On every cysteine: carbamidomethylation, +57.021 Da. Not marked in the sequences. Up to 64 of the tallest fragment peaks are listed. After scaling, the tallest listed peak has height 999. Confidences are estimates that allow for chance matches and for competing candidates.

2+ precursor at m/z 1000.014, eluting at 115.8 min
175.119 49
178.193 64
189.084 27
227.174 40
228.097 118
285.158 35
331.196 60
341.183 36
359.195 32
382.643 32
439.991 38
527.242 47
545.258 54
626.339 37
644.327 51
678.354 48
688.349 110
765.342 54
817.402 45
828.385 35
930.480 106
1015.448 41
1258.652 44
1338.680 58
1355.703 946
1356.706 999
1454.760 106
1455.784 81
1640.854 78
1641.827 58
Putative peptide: STGLN(deam)AVPSQILEGQWAAR
Estimated probability: 98%
Modified residues: deamidation on N5; Molecular formula: C87H139N25O29; Calculated mass: 1998.0171 Da; Bonds covered: 9 of 18; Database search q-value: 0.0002; Neutral mass: 1998.013 Da
Fragment assignments: 175.119 -> y1, 688.349 -> y6, 817.402 -> y7, 930.480 -> y8, 1258.652 -> y11, 1355.703 -> y12, 678.354 -> y12^2+, 1454.760 -> y13, 1640.854 -> y15, 189.084 -> b2, 359.195 -> b4, 545.258 -> b6, 644.327 -> b7, 1338.680 -> y12-NH3, 228.097 -> b3-H2O, 341.183 -> b4-H2O, 527.242 -> b6-H2O, 331.196 -> a4, 227.174 -> IL internal, 1356.706 -> y12 13C

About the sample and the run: The analysed material came from Homo sapiens. Conditions of this sample: material: retinal pigment epithelium, organelle-enriched fraction; clinical group: no AMD (Minnesota Grading System stage 1). The proteins had been digested by trypsin. Data acquired on Orbitrap Fusion Lumos.